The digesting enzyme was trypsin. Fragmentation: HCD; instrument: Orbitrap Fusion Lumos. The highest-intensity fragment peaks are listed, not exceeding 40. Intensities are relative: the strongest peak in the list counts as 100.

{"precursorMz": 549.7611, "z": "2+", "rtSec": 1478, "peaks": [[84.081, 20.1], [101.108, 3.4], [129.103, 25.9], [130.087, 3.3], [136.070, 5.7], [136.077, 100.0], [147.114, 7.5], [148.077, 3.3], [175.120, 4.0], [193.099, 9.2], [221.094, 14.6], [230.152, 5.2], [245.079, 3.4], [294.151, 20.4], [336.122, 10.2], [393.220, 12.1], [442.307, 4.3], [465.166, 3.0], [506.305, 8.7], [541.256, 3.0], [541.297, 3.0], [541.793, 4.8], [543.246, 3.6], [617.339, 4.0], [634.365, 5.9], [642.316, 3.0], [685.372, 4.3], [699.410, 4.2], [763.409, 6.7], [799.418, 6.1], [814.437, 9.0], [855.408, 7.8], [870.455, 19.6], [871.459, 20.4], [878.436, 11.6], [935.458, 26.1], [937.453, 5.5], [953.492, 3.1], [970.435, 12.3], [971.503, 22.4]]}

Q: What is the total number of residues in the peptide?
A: The peptide is 9 residues long.

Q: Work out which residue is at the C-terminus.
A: Lysine, i.e. K.

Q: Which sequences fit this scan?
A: YGDEQLVM(+15.99)K, high

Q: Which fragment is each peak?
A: 84.081 immonium K-NH3, 101.108 immonium K, 129.103 y1-H2O, 130.087 y1-NH3, 136.077 immonium Y, 147.114 y1, 193.099 a2, 221.094 b2, 245.079 int(DE), 294.151 y2, 336.122 b3, 393.220 y3, 442.307 y4-CH4SO, 465.166 b4, 506.305 y4, 541.256 precursor-NH3^2, 617.339 y5-NH3, 634.365 y5, 699.410 y6-CH4SO, 763.409 y6, 814.437 y7-CH4SO, 871.459 y8-CH4SO, 878.436 y7, 935.458 y8
Probable second peptide in the scan: KTANSFYLR [z=2] - 175.120 y1, 230.152 b2, 685.372 y5, 799.418 y6, 870.455 y7, 971.503 y8